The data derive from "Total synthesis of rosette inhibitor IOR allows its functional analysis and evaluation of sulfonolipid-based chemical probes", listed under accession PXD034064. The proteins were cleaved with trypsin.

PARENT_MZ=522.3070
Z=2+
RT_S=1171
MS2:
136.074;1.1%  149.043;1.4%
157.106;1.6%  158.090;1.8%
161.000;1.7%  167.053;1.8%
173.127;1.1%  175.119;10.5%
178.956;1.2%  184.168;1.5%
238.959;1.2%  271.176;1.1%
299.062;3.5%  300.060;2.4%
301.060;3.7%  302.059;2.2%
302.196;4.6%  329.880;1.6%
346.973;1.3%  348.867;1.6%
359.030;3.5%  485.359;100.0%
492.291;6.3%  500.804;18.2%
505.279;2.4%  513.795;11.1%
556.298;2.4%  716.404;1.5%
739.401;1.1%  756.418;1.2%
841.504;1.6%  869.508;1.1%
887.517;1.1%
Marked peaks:
175.119 y1
716.404 y6
887.517 y7
556.298 b4
756.418 b6
869.508 b7
158.090 y1-NH3
271.176 y2-NH3
739.401 b6-NH3
841.504 a7
513.795 p-NH3^2+
What it could be:
1. RK[Carbamyl]NNLSIR	moderate, 75%